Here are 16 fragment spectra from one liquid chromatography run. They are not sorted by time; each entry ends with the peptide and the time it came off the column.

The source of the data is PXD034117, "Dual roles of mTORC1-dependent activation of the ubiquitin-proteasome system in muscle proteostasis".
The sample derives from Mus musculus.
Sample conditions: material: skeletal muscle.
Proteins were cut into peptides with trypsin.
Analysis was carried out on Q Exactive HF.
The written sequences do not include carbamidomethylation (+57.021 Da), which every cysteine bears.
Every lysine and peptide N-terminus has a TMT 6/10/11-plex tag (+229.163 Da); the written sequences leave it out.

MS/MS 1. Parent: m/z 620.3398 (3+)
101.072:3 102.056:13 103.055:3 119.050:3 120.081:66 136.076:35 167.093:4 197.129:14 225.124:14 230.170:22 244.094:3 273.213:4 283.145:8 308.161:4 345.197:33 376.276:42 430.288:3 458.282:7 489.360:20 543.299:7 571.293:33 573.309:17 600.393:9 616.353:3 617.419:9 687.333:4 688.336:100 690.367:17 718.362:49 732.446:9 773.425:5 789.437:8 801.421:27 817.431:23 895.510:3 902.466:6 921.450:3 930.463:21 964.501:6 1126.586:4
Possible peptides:
1. DPEFVFYDQLK [99%]
Assignments: 120.08 [Imm-F] | 718.36 [b4] | 376.28 [y1] | 136.08 [Imm-Y] | 571.29 [b3] | 345.20 [b1] | 817.43 [b5] | 230.17 [intact tag] | 489.36 [y2] | 690.37 [a4] | 102.06 [Imm-E] | 732.45 [y4] | 600.39 [y3-NH3] | 617.42 [y3] | 789.44 [a5] | 543.30 [a3] | 964.50 [b6] | 101.07 [Imm-Q] | 895.51 [y5] | 244.09 [internal-DQ]
RT: 78.7 min

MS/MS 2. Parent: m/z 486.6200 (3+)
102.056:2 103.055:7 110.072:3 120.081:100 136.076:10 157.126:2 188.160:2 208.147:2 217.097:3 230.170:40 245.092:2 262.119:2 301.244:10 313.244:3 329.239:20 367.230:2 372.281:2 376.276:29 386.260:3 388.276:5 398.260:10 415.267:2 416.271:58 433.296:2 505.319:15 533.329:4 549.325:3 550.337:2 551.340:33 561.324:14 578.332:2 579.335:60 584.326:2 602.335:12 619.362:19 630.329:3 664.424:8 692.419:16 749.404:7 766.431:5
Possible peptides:
1. VSYIFNEK [99%]
Assignments: 120.08 [Imm-F] | 579.34 [b3] | 416.27 [b2] | 230.17 [intact tag] | 551.34 [a3] | 376.28 [y1] | 329.24 [b1] | 619.36 [y3] | 692.42 [b4] | 505.32 [y2] | 561.32 [b3-H2O] | 602.34 [y3-NH3] | 398.26 [b2-H2O] | 136.08 [Imm-Y] | 301.24 [a1] | 664.42 [a4] | 749.40 [y4-NH3] | 388.28 [a2] | 766.43 [y4] | 262.12 [internal-FN] | 102.06 [Imm-E]
RT: 60.7 min

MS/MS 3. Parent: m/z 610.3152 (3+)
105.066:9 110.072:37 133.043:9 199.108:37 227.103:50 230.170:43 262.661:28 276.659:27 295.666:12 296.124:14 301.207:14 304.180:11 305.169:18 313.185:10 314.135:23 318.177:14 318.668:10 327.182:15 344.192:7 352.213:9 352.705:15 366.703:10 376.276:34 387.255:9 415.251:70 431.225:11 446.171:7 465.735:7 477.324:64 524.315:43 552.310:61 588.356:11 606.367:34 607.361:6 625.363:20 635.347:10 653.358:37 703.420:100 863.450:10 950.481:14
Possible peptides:
1. ANHTPESCPETK [99%]
Assignments: 703.42 [y4] | 415.25 [b2] | 477.32 [y2] | 552.31 [b3] | 227.10 [internal-PE] | 230.17 [intact tag] | 524.32 [a3] | 199.11 [internal-TP] | 110.07 [Imm-H] | 653.36 [b4] | 606.37 [y3] | 376.28 [y1] | 276.66 [b3++] | 314.14 [internal-PES] | 625.36 [a4] | 327.18 [b4++] | 301.21 [b1] | 318.18 [b4-H2O++] | 296.12 [internal-PES-H2O] | 950.48 [y6] | 431.23 [b6-H2O++] | 588.36 [y3-H2O] | 366.70 [b5-H2O++] | 318.67 [b4-NH3++] | 635.35 [b4-H2O] | 863.45 [y5] | 133.04 [Imm-C(cam)] | 387.26 [a2] | 352.21 [y4++]
RT: 20.6 min

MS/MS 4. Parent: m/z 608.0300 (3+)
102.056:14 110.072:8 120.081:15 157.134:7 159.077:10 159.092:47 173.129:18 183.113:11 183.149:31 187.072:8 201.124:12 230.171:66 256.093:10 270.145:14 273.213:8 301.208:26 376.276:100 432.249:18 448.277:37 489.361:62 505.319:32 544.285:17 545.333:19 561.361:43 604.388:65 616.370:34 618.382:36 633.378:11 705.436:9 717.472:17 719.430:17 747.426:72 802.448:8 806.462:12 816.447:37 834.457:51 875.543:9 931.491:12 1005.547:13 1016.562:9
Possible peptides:
1. AFLGESISALDIK [99%]
Assignments: 376.28 [y1] | 747.43 [b5] | 230.17 [intact tag] | 604.39 [y3] | 489.36 [y2] | 834.46 [b6] | 561.36 [b3] | 816.45 [b6-H2O] | 448.28 [b2] | 618.38 [b4] | 301.21 [b1] | 173.13 [internal-SI-CO] | 717.47 [y4] | 719.43 [a5] | 120.08 [Imm-F] | 102.06 [Imm-E] | 806.46 [a6] | 201.12 [internal-SI] | 183.11 [internal-SI-H2O] | 159.08 [internal-SA] | 1016.56 [b8-H2O] | 875.54 [y6] | 273.21 [a1] | 187.07 [internal-GE]
RT: 81.9 min

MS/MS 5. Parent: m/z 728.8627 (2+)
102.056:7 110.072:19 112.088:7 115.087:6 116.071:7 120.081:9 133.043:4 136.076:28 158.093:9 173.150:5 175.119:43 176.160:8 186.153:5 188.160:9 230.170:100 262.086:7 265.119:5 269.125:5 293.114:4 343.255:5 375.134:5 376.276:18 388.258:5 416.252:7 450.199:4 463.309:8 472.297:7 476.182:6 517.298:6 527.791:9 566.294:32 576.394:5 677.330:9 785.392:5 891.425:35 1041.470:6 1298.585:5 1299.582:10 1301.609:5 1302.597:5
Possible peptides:
1. WTCVDVYER [99%]
Assignments: 230.17 [intact tag] | 175.12 [y1] | 891.43 [b5] | 566.29 [y4] | 136.08 [Imm-Y] | 677.33 [b3] | 158.09 [y1-NH3] | 102.06 [Imm-E] | 112.09 [Imm-R-NH3] | 416.25 [b1] | 517.30 [b2] | 1041.47 [y8] | 476.18 [internal-TCVD] | 388.26 [a1] | 375.13 [internal-CVD] | 133.04 [Imm-C(cam)] | 450.20 [y3-NH3]
RT: 52.2 min

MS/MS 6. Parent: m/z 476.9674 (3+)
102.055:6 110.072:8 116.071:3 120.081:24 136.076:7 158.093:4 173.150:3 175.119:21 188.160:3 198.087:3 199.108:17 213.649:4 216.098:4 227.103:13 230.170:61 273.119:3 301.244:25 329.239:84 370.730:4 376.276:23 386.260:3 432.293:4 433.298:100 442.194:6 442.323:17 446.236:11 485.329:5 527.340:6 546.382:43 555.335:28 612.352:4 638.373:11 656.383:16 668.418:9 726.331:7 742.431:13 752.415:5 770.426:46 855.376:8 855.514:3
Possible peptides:
1. VPETNILGK [99%]
Assignments: 433.30 [y2] | 329.24 [b1] | 230.17 [intact tag] | 770.43 [b5] | 546.38 [y3] | 555.34 [b3] | 301.24 [a1] | 376.28 [y1] | 199.11 [internal-PE-CO] | 656.38 [b4] | 227.10 [internal-PE] | 742.43 [a5] | 638.37 [b4-H2O] | 442.19 [internal-PETN] | 102.06 [Imm-E] | 527.34 [a3] | 752.42 [b5-H2O] | 216.10 [internal-TN] | 198.09 [internal-TN-H2O]
RT: 58.5 min

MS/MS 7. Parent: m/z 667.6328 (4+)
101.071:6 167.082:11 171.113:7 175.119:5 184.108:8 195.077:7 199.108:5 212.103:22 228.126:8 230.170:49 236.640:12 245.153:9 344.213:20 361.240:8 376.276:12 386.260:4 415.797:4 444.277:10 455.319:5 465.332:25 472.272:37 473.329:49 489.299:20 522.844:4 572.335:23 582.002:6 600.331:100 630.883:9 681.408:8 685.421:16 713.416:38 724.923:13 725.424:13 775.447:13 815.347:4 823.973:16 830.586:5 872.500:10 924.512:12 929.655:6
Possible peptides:
1. NQQIPNPPTSTSEDVKPK [99%]
Assignments: 600.33 [b3] | 230.17 [intact tag] | 473.33 [y2] | 713.42 [b4] | 472.27 [b2] | 465.33 [y4++] | 572.34 [a3] | 212.10 [internal-PN] | 344.21 [b1] | 685.42 [a4] | 823.97 [y11++] | 725.42 [y9++ iso1] | 775.45 [y10++] | 724.92 [y9++] | 376.28 [y1] | 924.51 [b6] | 444.28 [a2] | 872.50 [y12++] | 630.88 [y7++] | 681.41 [y8++] | 184.11 [internal-PN-CO] | 171.11 [internal-PT-CO] | 582.00 [y12+++] | 929.66 [y4] | 101.07 [Imm-Q] | 199.11 [internal-PT] | 830.59 [y3] | 455.32 [y2-H2O] | 415.80 [y3++] | 522.84 [y5++]
RT: 40.7 min

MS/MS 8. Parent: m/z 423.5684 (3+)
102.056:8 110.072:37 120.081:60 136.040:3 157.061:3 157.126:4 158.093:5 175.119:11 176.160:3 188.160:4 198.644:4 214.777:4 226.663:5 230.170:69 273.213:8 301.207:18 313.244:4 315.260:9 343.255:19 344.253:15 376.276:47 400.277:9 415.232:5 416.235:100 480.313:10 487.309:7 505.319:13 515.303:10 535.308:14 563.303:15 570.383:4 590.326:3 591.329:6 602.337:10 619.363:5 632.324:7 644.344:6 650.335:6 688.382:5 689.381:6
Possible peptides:
1. ADFSNEK [99%]
Assignments: 416.24 [b2] | 230.17 [intact tag] | 120.08 [Imm-F] | 376.28 [y1] | 301.21 [b1] | 563.30 [b3] | 535.31 [a3] | 505.32 [y2] | 602.34 [y3-NH3] | 273.21 [a1] | 102.06 [Imm-E] | 632.32 [b4-H2O] | 487.31 [y2-H2O] | 650.34 [b4] | 688.38 [y4-H2O] | 619.36 [y3]
RT: 29.3 min

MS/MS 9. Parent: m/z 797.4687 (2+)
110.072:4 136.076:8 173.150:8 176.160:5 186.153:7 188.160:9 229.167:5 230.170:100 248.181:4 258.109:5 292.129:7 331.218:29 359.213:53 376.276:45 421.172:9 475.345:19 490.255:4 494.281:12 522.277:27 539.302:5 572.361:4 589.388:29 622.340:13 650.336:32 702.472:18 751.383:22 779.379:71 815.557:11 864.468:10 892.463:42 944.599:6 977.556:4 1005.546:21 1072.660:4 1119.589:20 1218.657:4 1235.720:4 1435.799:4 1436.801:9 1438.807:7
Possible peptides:
1. EYQELLNVK [99%]
Assignments: 230.17 [intact tag] | 779.38 [b4] | 359.21 [b1] | 376.28 [y1] | 892.46 [b5] | 650.34 [b3] | 589.39 [y3] | 331.22 [a1] | 522.28 [b2] | 751.38 [a4] | 1005.55 [b6] | 1119.59 [b7] | 475.35 [y2] | 702.47 [y4] | 622.34 [a3] | 494.28 [a2] | 815.56 [y5] | 864.47 [a5] | 421.17 [internal-YQE] | 136.08 [Imm-Y] | 292.13 [internal-YQ] | 944.60 [y6] | 258.11 [internal-QE] | 572.36 [y3-NH3] | 1218.66 [b8] | 1235.72 [y8] | 977.56 [a6] | 1072.66 [y7]
RT: 63.3 min

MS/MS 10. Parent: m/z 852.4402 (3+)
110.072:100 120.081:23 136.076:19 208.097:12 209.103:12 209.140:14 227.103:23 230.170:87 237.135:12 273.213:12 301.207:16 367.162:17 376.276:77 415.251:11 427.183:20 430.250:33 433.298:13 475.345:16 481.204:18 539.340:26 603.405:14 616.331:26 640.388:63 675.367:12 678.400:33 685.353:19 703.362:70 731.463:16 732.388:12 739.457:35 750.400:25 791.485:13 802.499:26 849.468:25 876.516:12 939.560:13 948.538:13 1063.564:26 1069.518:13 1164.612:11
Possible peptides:
1. AEWSPPGDNVFSYHVTYK [99%]
Assignments: 110.07 [Imm-H] | 230.17 [intact tag] | 376.28 [y1] | 703.36 [b4] | 640.39 [y3] | 739.46 [y4] | 430.25 [b2] | 539.34 [y2] | 616.33 [b3] | 120.08 [Imm-F] | 136.08 [Imm-Y] | 685.35 [b4-H2O] | 481.20 [internal-PPGDN] | 367.16 [internal-PPGD] | 301.21 [b1] | 209.14 [internal-HV-CO] | 1069.52 [b8] | 237.14 [internal-HV] | 273.21 [a1] | 876.52 [y5] | 675.37 [a4]
RT: 68.1 min

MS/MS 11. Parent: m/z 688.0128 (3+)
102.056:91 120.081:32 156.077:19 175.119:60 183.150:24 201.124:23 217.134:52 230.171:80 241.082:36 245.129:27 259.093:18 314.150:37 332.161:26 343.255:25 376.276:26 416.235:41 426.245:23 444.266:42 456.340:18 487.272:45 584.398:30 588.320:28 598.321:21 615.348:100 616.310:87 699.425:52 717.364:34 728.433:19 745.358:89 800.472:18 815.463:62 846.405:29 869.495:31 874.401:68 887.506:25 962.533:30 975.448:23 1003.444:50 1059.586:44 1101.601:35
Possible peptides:
1. GEAEEEEPFSLPLTER [99%]
Assignments: 615.35 [y5] | 102.06 [Imm-E] | 745.36 [b5] | 616.31 [b4] | 230.17 [intact tag] | 874.40 [b6] | 815.46 [y7] | 175.12 [y1] | 217.13 [internal-PF-CO] | 1003.44 [b7] | 487.27 [b3] | 1059.59 [y9] | 416.24 [b2] | 314.15 [internal-PFS-H2O] | 241.08 [internal-EE-H2O] | 717.36 [a5] | 120.08 [Imm-F] | 962.53 [y8] | 846.41 [a6] | 588.32 [a4] | 245.13 [internal-PF] | 332.16 [internal-PFS] | 975.45 [a7] | 201.12 [internal-SL] | 598.32 [y5-NH3] | 728.43 [y6] | 259.09 [internal-EE]
RT: 68.3 min

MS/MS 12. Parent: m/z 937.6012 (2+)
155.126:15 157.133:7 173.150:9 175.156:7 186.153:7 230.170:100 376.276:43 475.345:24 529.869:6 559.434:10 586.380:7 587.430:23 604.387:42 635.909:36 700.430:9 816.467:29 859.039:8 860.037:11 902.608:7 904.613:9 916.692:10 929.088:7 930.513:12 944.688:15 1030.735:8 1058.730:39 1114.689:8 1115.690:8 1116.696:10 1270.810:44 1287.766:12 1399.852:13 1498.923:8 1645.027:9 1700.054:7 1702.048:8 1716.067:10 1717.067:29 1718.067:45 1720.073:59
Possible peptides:
1. KKNPDEVK [99%]
Assignments: 230.17 [intact tag] | 1270.81 [b5] | 376.28 [y1] | 604.39 [y3] | 1058.73 [b3] | 635.91 [b5++] | 816.47 [y5] | 475.35 [y2] | 587.43 [b1] | 944.69 [b2] | 1399.85 [b6] | 1287.77 [y7] | 930.51 [y6] | 916.69 [a2] | 559.43 [a1] | 700.43 [b6++] | 1498.92 [b7] | 1030.74 [a3] | 929.09 [prec-NH3++] | 586.38 [y3-H2O]
RT: 25.0 min

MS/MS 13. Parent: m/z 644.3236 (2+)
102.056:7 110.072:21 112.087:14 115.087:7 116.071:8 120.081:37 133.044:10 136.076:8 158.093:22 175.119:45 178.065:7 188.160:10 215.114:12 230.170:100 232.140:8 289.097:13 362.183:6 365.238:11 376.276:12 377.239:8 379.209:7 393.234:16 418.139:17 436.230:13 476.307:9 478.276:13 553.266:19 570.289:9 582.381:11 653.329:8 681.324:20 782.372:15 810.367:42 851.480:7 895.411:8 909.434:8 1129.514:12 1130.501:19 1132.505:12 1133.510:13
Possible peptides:
1. YCQEVFGR [99%]
Assignments: 230.17 [intact tag] | 175.12 [y1] | 810.37 [b4] | 120.08 [Imm-F] | 158.09 [y1-NH3] | 681.32 [b3] | 553.27 [b2] | 418.14 [internal-CQE] | 393.23 [b1] | 782.37 [a4] | 112.09 [Imm-R-NH3] | 478.28 [y4] | 289.10 [internal-CQ] | 215.11 [y2-NH3] | 365.24 [a1] | 133.04 [Imm-C(cam)] | 653.33 [a3] | 232.14 [y2] | 136.08 [Imm-Y] | 909.43 [b5] | 895.41 [y7] | 102.06 [Imm-E] | 379.21 [y3] | 362.18 [y3-NH3]
RT: 39.4 min

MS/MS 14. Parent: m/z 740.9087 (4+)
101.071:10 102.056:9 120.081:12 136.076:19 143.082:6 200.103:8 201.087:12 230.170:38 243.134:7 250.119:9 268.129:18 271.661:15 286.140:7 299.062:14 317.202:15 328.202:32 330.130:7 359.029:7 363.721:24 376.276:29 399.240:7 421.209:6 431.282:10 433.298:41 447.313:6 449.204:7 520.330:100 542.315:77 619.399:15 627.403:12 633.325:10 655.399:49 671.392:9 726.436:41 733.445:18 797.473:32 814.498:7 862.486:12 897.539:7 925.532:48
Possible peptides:
1. SPQLAAQPSTYLAVAEELENVSGK [99%]
Assignments: 520.33 [y3] | 542.32 [b3] | 655.40 [b4] | 925.53 [b7] | 726.44 [b5] | 433.30 [y2] | 230.17 [intact tag] | 797.47 [b6] | 376.28 [y1] | 136.08 [Imm-Y] | 733.45 [y5] | 268.13 [internal-PST-H2O] | 317.20 [b1] | 619.40 [y4] | 627.40 [a4] | 201.09 [internal-AE] | 862.49 [y6] | 633.33 [internal-PSTYLA] | 101.07 [Imm-Q] | 102.06 [Imm-E] | 200.10 [internal-AQ] | 449.20 [internal-PSTY] | 286.14 [internal-PST] | 243.13 [internal-EL] | 330.13 [internal-AEE] | 897.54 [a7] | 143.08 [internal-AA]
RT: 90.8 min

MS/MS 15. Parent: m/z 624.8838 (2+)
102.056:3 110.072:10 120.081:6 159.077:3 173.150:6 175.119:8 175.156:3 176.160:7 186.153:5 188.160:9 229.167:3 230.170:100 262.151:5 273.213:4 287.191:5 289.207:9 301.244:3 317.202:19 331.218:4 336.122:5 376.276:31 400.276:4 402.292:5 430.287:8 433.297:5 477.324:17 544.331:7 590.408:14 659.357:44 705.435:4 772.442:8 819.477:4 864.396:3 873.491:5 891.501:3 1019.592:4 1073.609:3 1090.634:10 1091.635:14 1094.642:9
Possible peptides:
1. SLNDITK [99%]
Assignments: 230.17 [intact tag] | 659.36 [b4] | 376.28 [y1] | 317.20 [b1] | 477.32 [y2] | 590.41 [y3] | 289.21 [a1] | 430.29 [b2] | 772.44 [b5] | 544.33 [b3] | 873.49 [b6] | 402.29 [a2] | 819.48 [y5] | 705.44 [y4]
RT: 45.1 min

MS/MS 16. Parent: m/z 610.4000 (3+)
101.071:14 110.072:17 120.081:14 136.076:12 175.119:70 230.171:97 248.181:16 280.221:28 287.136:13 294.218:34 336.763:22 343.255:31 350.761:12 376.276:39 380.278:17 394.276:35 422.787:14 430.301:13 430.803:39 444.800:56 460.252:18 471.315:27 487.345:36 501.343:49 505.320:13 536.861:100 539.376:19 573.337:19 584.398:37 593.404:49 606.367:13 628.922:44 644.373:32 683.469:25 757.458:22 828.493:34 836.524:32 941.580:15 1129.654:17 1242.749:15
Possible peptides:
1. KLSTIALALGVER [90%]
Assignments: 536.86 [b6++] | 230.17 [intact tag] | 175.12 [y1] | 444.80 [b4++] | 501.34 [b5++] | 593.40 [b7++] | 628.92 [b8++] | 584.40 [b7-H2O++] | 394.28 [b3++] | 294.22 [b1++] | 828.49 [y8] | 644.37 [y6] | 757.46 [y7] | 573.34 [y5] | 460.25 [y4] | 1129.65 [y11] | 941.58 [y9] | 1242.75 [y12] | 287.14 [y2-NH3] | 350.76 [b2++]
RT: 74.3 min